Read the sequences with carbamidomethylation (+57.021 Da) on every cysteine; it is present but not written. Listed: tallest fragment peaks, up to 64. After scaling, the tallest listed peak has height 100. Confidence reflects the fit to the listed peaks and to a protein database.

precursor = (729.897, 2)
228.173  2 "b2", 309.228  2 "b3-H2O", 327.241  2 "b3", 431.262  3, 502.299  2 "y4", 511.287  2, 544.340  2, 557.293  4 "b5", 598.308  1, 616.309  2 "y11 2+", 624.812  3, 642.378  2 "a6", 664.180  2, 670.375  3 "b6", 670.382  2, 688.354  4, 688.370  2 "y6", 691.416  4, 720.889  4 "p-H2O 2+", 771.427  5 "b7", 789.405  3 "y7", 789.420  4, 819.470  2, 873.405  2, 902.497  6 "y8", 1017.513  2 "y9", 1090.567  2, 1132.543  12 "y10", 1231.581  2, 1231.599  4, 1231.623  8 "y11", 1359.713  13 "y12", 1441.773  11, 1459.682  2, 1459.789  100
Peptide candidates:
  VKVDDLTGEVEVR - 99%
Modified residues: none
Molecular formula: C62H107N17O23
Monoisotopic mass: 1457.7726 Da
Backbone bonds with an ion: 8 of 12
Residues the ladder does not order: G8-E9, V10-R13

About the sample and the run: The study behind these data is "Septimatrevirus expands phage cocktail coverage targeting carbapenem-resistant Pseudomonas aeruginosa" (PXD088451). Proteins were subjected to digestion with trypsin. The instrument was timsTOF HT.